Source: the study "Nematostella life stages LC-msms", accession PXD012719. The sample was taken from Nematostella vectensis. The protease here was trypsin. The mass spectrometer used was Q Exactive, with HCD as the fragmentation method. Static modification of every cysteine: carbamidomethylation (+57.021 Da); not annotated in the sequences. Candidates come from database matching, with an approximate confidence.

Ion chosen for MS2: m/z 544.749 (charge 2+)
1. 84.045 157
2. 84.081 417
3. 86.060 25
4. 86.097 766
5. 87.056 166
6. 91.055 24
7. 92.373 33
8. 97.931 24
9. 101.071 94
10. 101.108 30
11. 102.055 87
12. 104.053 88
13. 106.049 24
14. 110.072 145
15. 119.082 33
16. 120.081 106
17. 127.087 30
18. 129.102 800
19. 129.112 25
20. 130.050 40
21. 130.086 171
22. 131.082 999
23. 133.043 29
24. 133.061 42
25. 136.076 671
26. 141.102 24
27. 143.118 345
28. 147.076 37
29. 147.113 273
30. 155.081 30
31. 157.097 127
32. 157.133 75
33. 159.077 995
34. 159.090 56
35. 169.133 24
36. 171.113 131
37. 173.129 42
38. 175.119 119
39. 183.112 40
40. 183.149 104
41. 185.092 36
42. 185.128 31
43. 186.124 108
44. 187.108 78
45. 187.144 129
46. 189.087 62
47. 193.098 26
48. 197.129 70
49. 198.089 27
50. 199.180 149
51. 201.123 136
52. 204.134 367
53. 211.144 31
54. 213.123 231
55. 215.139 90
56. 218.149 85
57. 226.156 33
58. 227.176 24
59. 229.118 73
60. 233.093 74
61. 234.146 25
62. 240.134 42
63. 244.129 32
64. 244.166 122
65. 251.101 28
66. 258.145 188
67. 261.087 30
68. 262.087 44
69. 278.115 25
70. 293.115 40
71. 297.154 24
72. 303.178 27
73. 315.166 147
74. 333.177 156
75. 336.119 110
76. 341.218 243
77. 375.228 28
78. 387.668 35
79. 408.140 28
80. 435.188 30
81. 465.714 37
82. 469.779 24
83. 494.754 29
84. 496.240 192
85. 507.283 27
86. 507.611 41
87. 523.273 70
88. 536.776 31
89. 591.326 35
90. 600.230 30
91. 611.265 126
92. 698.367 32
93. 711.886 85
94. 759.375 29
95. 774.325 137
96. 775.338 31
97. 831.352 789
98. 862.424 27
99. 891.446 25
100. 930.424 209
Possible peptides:
1. SAVGYDYEGK [99%]
Mods: none | Molecular formula: C48H69N11O18 | Calculated monoisotopic mass: 1087.4822 Da | Share of listed intensity explained: 63% | Bonds covered: 8 of 9 | Organism: Nematostella vectensis | Order not shown by the fragments: S1-A2
Fragment annotation: a2 = 131.082, b2 = 159.077, y1-H2O = 129.102, y7 = 831.352, immonium Y = 136.076, immonium K-NH3 = 84.081, y2 = 204.134, int AV-CO = 143.118, y1 = 147.113, y8 = 930.424, y4 = 496.240, b3 = 258.145, y1-NH3 = 130.086, immonium E-H2O = 84.045, y3 = 333.177, b4 = 315.166, y6 = 774.325, int AV = 171.113, int VG = 157.097, y5 = 611.265, int GYD = 336.119, y2-H2O = 186.124, immonium E = 102.055, y2-NH3 = 187.108, b3-H2O = 240.134, int YE = 293.115, y8(2+) = 465.714, y6(2+) = 387.668, int VGYD = 435.188, immonium K = 101.108, int DYE = 408.140, b4-H2O = 297.154